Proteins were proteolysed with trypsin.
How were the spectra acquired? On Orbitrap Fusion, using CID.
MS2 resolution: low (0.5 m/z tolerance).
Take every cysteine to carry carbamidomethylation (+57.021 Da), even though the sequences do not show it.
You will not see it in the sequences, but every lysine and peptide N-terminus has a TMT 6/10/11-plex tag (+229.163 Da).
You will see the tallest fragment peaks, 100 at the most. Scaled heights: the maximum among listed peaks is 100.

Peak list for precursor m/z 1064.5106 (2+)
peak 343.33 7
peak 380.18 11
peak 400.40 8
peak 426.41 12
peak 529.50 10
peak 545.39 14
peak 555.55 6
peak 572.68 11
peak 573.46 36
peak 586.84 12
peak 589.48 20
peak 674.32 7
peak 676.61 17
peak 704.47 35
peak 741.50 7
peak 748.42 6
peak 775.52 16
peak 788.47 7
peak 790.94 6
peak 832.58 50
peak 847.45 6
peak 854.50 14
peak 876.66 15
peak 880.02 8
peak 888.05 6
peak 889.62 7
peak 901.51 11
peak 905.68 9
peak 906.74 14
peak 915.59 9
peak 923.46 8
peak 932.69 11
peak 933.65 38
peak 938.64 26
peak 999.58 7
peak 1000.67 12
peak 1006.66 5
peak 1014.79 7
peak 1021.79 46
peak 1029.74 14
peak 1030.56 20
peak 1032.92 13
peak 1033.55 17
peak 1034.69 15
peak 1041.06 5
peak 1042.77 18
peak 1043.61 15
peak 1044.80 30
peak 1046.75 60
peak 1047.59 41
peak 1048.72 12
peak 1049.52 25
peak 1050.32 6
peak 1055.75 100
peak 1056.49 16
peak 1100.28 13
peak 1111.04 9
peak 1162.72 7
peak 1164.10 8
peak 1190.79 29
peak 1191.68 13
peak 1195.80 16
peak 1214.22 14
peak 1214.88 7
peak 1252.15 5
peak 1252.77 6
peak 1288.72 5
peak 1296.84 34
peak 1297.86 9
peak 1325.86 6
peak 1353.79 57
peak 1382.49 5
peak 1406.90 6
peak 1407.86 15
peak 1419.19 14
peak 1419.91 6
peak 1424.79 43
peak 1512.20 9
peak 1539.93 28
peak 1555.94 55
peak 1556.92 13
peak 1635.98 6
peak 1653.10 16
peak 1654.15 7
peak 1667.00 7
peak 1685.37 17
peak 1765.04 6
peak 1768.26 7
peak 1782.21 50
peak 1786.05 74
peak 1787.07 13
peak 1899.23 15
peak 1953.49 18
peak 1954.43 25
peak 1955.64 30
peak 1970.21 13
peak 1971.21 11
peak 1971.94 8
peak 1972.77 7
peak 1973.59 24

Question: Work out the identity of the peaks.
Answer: b_1 343.33, b_2-H2O 426.41, a_3 545.39, b_3-H2O 555.55, b_3 573.46, y_5 589.48, a_4 676.61, b_4 704.47, y_6 775.52, b_5 832.58, a_6 905.68, b_6-H2O 915.59, b_6 933.65, y_7 938.64, p-H2O^2+ 1055.75, a_8 1162.72, b_8 1190.79, b_8 13C 1191.68, y_9 1195.80, y_10 1296.84, y_10 13C 1297.86, a_9 1325.86, b_9 1353.79, y_11-H2O 1406.90, y_11-NH3 1407.86, y_11 1424.79, b_10 1539.93, y_12 1555.94, y_12 13C 1556.92, b_11-NH3 1635.98, b_11 1653.10, b_11 13C 1654.15, y_13-H2O 1667.00, b_12-NH3 1765.04, b_12 1782.21, y_14 1786.05, y_14 13C 1787.07

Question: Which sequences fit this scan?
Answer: LTEMQTEQYWIEGDR [confident, 99%]

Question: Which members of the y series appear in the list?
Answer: y5, y6, y7, y9, y10, y11, y12 and y14.

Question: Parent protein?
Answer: AFG1-like ATPase (Afg1l, Q3V384), residues 463 to 477.